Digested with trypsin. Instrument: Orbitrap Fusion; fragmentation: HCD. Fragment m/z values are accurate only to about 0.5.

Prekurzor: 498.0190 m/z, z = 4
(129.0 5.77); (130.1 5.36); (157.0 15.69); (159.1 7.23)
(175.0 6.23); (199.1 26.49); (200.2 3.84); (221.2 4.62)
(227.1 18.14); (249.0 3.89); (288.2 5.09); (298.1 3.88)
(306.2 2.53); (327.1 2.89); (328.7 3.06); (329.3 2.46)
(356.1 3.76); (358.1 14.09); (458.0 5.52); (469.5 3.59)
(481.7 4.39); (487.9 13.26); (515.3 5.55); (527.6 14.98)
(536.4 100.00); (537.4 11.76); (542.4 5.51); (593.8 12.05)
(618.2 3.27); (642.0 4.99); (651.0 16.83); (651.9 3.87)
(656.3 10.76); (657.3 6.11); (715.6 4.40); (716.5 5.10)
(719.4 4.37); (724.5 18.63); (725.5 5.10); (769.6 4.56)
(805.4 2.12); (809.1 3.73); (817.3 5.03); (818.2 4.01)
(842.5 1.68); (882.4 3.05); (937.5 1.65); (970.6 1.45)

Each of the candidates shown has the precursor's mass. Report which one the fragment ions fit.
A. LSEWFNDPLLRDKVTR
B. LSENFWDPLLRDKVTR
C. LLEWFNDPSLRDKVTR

It's C: LLEWFNDPSLRDKVTR.

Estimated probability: 0.99
Annotation:
- y9++, 536.4
- a2, 199.1
- y12++, 724.5
- b2, 227.1
- y11++, 651.0
- y1-H2O, 157.0
- y9-H2O++ or y9-NH3++, 527.6
- y9+++ or y3-NH3, 358.1
- y8++, 487.9
- y10++, 593.8
- imm. W, 159.1
- y1, 175.0
- b4, 542.4
- b3, 356.1
- y5, 618.2